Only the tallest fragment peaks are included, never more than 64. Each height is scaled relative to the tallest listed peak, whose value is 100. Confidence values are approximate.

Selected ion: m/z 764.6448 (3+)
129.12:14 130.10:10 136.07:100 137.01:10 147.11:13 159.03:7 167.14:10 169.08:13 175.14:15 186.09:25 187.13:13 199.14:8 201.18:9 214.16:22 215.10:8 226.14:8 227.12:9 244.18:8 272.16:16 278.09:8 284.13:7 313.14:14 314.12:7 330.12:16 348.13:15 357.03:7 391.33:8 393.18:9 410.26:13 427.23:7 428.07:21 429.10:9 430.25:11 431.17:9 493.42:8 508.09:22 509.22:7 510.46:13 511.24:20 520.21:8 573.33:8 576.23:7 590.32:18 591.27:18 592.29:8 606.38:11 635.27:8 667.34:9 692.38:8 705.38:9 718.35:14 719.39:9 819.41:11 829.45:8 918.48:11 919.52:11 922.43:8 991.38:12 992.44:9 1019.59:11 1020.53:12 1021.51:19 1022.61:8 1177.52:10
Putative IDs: {"NVVNYDNVVDAGSET[Phospho]DEEDK": "toss-up", "NVVNYDNVVDAGS[Phospho]ETDEEDK": "toss-up"}
Ions assigned under the best match:
m/z 129.12: y1-H2O
m/z 136.07: Imm-Y
m/z 147.11: y1
m/z 186.09: a2
m/z 214.16: b2
m/z 244.18: y2-H2O
m/z 313.14: b3
m/z 391.33: y3
m/z 410.26: b4-NH3 or b7^2
m/z 427.23: b4
m/z 520.21: y4
m/z 573.33: b5-NH3
m/z 590.32: b5
m/z 635.27: y5
m/z 705.38: b6
m/z 718.35: y6-H3PO4
m/z 819.41: b7
m/z 829.45: b15^2
m/z 918.48: b8
m/z 991.38: y9-H3PO4
m/z 992.44: y9-H3PO4+i
m/z 1177.52: y11-H3PO4

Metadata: Origin (species): Mus musculus. The peptides were measured on Orbitrap Fusion Lumos. Fragments were measured at unit resolution, so match them within 0.5 m/z.